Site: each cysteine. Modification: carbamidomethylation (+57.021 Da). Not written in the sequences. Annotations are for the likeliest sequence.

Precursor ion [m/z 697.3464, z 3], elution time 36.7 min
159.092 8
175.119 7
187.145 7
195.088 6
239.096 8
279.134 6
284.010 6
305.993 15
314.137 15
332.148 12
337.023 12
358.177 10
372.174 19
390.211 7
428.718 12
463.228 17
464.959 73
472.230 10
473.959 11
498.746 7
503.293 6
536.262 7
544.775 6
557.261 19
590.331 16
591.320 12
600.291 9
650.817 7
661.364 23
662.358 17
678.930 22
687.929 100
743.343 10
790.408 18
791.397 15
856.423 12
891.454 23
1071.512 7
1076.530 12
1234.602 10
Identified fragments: 159.092 -> Imm-W; 175.119 -> y1; 195.088 -> b2; 279.134 -> b5^2+; 314.137 -> b3-H2O; 332.148 -> b3; 372.174 -> b6^2+; 390.211 -> y3; 428.718 -> b7^2+; 463.228 -> b8-H2O^2+; 472.230 -> b8^2+; 498.746 -> b9-H2O^2+; 503.293 -> y4; 536.262 -> b10^2+; 557.261 -> b5; 590.331 -> y5; 600.291 -> b11^2+; 650.817 -> b12^2+; 661.364 -> y6; 743.343 -> b6; 790.408 -> y7; 856.423 -> b7; 891.454 -> y8; 1071.512 -> b10; 1076.530 -> y10; 1234.602 -> y12
Rank 1: HGHPQWLSAGQTEASLSQR
Reliability: confident
Error: +4.0 ppm
Bonds covered: 15 of 18
Taxon: Homo sapiens
Neutral mass: 2089.017 Da

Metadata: The analysed material came from Homo sapiens. Protease for the digest: trypsin. Fragmentation technique: HCD.